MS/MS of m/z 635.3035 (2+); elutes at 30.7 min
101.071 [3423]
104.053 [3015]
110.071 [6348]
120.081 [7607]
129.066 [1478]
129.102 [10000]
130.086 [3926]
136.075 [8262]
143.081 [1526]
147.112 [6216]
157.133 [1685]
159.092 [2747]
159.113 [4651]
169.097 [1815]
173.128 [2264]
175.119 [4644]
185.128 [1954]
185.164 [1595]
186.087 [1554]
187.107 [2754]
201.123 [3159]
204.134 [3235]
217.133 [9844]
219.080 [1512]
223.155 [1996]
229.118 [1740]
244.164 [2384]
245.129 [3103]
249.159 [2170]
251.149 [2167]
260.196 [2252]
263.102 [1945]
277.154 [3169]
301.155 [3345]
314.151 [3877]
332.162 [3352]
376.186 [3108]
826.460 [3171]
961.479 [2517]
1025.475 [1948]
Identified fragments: {"y1": 147.112, "y2": 260.196, "y9": 1025.475, "b2": 245.129, "b3": 332.162, "y1-H2O": 129.102, "y1-NH3": 130.086, "y9-CH4SO": 961.479, "b3-H2O": 314.151, "a2": 217.133, "imm. M": 104.053, "imm. F": 120.081}
Proposed peptides:
- PFSDELSSM[+15.9949]IK - about even, 50%
Observed mass: 1268.592 Da

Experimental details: The sample comes from Prorocentrum donghaiense. Trypsin digestion, Strata-X C18 desalting, high-pH reversed-phase fractionation into 10 fractions, each analysed twice by nano-LC-MS/MS on a Q Exactive HF, data-dependent top-30 acquisition, label-free. Recorded for this sample: material: cells (field phytoplankton); setting: coastal sea, dinoflagellate bloom area; extract: tryptic peptides, high-pH reversed-phase fraction. The digest was prepared with trypsin. The spectra come from Q Exactive HF, and fragmentation was by HCD.